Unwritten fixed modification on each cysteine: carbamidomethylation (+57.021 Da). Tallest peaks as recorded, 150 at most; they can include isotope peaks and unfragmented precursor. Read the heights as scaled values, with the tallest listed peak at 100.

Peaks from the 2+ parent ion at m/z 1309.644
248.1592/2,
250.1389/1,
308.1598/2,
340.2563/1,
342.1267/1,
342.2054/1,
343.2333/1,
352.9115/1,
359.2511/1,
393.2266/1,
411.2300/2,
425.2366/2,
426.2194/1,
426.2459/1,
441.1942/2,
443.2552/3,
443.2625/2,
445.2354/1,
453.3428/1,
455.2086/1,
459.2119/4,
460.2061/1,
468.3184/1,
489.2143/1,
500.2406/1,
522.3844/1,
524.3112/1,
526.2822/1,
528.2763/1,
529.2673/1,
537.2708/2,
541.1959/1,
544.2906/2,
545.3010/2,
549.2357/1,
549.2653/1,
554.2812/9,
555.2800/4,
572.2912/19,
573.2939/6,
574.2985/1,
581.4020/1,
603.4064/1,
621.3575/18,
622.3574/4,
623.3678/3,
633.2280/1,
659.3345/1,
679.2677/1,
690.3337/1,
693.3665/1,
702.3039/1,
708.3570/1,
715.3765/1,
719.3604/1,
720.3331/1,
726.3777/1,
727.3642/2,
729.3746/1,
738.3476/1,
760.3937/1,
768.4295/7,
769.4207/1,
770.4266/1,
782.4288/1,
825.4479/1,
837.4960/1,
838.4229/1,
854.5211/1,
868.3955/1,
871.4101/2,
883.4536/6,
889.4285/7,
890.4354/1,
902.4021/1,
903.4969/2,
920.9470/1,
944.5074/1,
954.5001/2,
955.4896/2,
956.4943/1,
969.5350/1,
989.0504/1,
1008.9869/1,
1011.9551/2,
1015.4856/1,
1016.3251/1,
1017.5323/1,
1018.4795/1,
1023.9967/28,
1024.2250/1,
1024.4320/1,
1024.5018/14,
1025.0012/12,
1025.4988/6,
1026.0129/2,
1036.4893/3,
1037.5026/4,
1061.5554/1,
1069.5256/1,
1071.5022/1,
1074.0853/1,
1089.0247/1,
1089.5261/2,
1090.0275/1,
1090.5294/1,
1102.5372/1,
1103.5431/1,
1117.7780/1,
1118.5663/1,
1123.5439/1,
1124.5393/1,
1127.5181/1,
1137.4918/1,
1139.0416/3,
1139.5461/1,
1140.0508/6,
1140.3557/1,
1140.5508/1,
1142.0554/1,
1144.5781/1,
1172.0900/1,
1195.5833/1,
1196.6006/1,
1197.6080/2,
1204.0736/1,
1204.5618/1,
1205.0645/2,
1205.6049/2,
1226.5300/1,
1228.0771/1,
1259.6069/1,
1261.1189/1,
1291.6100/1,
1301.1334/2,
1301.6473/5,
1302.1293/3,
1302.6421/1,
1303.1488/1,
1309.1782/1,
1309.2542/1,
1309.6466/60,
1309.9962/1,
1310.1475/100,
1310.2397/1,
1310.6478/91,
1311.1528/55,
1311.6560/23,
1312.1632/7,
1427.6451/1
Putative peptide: VLETEPGYFSWIQNADFPLYTK (99%)
Mods: none
Calculated mass: 2617.2741 Da
Intensity explained: 74%
Bond coverage: 14 of 21
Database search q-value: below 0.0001
Assigned peaks: 248.1592 y2; 411.2300 y3; 524.3112 y4; 621.3575 y5; 768.4295 y6; 883.4536 y7; 954.5001 y8; 1023.9967 y17^2+; 1139.0416 y19^2+; 342.2054 b3; 443.2552 b4; 572.2912 b5; 726.3777 b7; 889.4285 b8; 1036.4893 b9; 1123.5439 b10; 1015.4856 y17-NH3^2+; 425.2366 b4-H2O; 554.2812 b5-H2O; 708.3570 b7-H2O; 871.4101 b8-H2O; 1018.4795 b9-H2O; 1291.6100 b11-H2O; 1301.1334 parent-NH3^2+; 1309.6466 parent^2+; 555.2800 b5-H2O iso1; 573.2939 b5 iso1; 574.2985 b5 iso2; 622.3574 y5 iso1; 890.4354 b8 iso1; 1024.5018 y17^2+ iso1; 1025.0012 y17^2+ iso2; 1025.4988 y17^2+ iso3; 1124.5393 b10 iso1; 1139.5461 y19^2+ iso1; 1310.1475 parent^2+ iso1; 1310.6478 parent^2+ iso2; 1311.1528 parent^2+ iso3

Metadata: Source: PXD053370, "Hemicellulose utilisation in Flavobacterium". Sample origin: Flavobacterium sp. F52. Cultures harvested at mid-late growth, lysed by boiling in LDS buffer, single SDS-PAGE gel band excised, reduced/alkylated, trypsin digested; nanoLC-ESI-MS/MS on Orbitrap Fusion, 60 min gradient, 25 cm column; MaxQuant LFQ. Digest: trypsin. Note that the instrument was Orbitrap Fusion.